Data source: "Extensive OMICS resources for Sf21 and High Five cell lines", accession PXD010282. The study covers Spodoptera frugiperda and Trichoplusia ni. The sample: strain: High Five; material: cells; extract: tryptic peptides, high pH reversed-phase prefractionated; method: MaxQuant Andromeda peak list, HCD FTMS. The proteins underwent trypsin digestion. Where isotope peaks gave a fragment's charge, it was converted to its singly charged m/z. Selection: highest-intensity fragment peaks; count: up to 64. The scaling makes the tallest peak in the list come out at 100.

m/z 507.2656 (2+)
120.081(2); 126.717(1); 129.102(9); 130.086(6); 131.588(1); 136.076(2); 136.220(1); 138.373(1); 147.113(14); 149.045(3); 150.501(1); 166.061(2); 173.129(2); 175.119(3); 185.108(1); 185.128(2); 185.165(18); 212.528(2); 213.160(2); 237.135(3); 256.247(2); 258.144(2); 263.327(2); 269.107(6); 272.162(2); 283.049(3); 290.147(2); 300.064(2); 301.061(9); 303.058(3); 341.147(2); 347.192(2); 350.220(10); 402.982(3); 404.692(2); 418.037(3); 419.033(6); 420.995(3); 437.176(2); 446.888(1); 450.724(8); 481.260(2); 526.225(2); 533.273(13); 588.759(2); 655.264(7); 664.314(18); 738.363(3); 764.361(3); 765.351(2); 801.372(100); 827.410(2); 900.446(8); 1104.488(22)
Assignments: [(147.113, "y1"), (347.192, "y3"), (533.273, "y4"), (664.314, "y5"), (801.372, "y6"), (900.446, "y7"), (450.724, "y7^2"), (213.160, "b2"), (350.220, "b3"), (481.260, "b4"), (129.102, "y1-H2O"), (130.086, "y1-NH3"), (258.144, "y2-H2O"), (185.165, "a2"), (237.135, "internal VH"), (269.107, "internal HM"), (526.225, "internal HMWA")]
Plausible peptides: {"IVHMWAEK": "99%"}
Order taken from the database: A6-E7